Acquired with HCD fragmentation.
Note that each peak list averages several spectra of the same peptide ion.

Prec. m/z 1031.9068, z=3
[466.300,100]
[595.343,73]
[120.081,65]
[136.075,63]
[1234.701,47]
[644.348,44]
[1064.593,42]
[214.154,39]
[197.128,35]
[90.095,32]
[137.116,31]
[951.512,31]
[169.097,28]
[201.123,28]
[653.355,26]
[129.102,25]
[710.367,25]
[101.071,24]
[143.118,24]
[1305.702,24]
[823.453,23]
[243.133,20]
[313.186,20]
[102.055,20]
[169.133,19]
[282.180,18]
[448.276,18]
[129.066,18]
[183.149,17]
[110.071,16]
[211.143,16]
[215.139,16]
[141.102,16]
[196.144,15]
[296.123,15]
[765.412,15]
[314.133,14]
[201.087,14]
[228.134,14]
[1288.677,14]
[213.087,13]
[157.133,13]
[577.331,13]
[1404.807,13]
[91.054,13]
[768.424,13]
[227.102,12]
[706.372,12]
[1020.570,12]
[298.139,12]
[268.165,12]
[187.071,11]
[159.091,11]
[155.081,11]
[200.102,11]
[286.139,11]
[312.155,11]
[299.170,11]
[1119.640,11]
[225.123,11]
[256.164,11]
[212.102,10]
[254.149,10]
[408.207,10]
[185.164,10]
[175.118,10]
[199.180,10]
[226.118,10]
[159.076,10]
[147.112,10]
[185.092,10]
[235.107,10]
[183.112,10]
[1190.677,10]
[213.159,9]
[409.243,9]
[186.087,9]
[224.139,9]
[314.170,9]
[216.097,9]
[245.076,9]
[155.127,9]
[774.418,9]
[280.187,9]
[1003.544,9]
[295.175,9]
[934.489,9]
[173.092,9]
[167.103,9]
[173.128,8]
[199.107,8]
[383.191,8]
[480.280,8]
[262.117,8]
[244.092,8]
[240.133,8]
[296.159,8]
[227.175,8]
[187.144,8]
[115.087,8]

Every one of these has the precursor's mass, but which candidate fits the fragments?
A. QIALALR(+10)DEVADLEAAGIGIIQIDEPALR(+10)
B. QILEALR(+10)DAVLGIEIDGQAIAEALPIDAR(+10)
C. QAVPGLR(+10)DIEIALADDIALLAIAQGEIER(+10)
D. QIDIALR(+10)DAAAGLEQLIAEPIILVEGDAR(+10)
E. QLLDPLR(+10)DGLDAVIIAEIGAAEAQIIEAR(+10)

It's A: QIALALR(+10)DEVADLEAAGIGIIQIDEPALR(+10).

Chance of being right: 0.99
Peaks accounted for: 101.071 a1, 102.055 imm(E), 200.102 internal AAG, 214.154 a2, 224.139 b2-H2O, 225.123 b2-NH3, 228.134 internal GIG, 256.164 internal ALA, 282.180 internal PAL, 286.139 internal VAD, 295.175 b3-H2O, 296.159 b3-NH3, 298.139 internal EPA, 299.170 internal AGIG, 313.186 b3, 314.170 internal LEA, 409.243 b4-NH3, 466.300 y4, 480.280 b5-NH3, 577.331 y5-H2O, 595.343 y5, 644.348 b12-H2O^2+, 653.355 b12^2+, 710.367 y6, 765.412 b14-H2O^2+, 774.418 b14^2+, 823.453 y7, 934.489 y8-NH3, 951.512 y8, 1003.544 b9-NH3, 1020.570 b9, 1064.593 y9, 1119.640 b10, 1190.677 b11, 1234.701 y11, 1288.677 b12-NH3, 1305.702 b12, 1404.807 y13